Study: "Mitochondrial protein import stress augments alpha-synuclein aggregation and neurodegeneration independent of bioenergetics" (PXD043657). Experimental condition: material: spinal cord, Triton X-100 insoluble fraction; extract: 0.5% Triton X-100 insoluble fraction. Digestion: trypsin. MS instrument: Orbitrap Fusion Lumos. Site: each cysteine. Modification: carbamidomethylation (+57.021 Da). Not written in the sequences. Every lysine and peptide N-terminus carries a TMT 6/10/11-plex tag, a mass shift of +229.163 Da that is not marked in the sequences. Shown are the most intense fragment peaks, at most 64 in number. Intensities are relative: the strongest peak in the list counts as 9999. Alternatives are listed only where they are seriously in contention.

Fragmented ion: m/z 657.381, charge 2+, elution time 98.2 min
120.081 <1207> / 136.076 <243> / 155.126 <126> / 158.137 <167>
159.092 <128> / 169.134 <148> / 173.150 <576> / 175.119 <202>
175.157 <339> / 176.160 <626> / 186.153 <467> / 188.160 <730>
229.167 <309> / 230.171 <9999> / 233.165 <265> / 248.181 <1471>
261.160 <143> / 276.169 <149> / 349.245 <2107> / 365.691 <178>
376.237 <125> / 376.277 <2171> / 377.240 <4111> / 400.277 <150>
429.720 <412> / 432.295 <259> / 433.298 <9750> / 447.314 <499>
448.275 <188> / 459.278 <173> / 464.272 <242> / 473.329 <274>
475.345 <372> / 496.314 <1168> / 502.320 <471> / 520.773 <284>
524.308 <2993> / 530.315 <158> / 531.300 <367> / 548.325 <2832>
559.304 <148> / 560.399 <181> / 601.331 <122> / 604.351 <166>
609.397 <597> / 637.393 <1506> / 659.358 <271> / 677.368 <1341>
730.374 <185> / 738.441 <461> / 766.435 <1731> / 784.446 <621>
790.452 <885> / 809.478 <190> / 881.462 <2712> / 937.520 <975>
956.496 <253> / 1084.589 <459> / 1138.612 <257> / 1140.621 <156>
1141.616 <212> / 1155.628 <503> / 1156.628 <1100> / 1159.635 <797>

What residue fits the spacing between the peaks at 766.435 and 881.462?
Subtraction gives 115.027, which matches the residue mass of asparagine (N) with deamidation (115.027).

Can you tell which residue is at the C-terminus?
It is lysine (K).

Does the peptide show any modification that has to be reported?
Yes, this peptide carries deamidation on N5.

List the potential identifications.
FFLEN[+0.9840]GK, very strong, 99%

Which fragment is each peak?
376.28: y1 +K
433.30: y2 +G
548.33: y3 +N[+0.9840]
677.37: y4 +E
790.45: y5 +L
937.52: y6 +F
377.24: b1 +F
524.31: b2 +F
637.39: b3 +L
766.44: b4 +E
881.46: b5 +N[+0.9840]
530.32: y3-H2O
531.30: y3-NH3
659.36: y4-H2O
349.25: a1
496.31: a2
609.40: a3
738.44: a4
233.17: int FL-CO
261.16: int FL
120.08: Imm-F
230.17: tag ion

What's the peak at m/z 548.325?
Peak m/z 548.325 -> y3: the last 3 residues (NGK), charge 1+.

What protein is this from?
Synaptic vesicle glycoprotein 2A (Sv2a, Q9JIS5), residues 360 to 366.

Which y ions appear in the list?
y1, y2, y3, y4, y5 and y6.

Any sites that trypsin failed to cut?
No missed sites.